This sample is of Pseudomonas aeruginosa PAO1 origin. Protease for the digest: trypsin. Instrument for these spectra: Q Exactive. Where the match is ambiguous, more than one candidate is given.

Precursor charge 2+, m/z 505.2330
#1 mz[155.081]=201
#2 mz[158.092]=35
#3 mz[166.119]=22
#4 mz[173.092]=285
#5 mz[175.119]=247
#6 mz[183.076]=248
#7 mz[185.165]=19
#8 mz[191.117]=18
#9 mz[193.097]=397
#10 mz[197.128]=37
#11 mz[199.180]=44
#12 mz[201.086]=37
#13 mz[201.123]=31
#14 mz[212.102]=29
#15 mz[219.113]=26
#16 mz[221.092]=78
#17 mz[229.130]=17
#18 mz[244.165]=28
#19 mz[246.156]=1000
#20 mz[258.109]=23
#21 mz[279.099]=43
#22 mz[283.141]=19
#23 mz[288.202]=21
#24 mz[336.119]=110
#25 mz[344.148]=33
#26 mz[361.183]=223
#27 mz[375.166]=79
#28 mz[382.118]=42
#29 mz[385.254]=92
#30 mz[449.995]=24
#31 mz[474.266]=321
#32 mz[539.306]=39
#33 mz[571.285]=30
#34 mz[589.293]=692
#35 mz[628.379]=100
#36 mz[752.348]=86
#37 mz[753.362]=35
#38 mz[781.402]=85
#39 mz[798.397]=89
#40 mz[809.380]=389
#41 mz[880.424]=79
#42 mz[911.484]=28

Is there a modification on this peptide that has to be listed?
Negative.

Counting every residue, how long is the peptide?
Number of residues: 9.

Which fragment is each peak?
175.119 y1 +R; 246.156 y2 +A; 361.183 y3 +D; 474.266 y4 +L; 589.293 y5 +D; 752.348 y6 +Y; 809.380 y7 +G; 880.424 y8 +A; 201.086 b2 +EA; 258.109 b3 +G; 158.092 y1-NH3; 229.130 y2-NH3; 571.285 y5-H2O; 183.076 b2-H2O; 173.092 a2; 193.097 internal GY-CO; 221.092 internal GY; 279.099 internal YD; 336.119 internal GYD; 344.148 internal DLD

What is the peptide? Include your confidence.
EAGYDLDAR - secure, 99%

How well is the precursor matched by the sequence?
The error is +0.2 ppm relative to the theoretical m/z of 505.2329.

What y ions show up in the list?
y1, y2, y3, y4, y5, y6, y7 and y8.

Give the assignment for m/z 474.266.
That's y4 at m/z 474.266, in other words the last 4 residues (LDAR), charge 1+.

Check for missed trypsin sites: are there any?
Count: 0.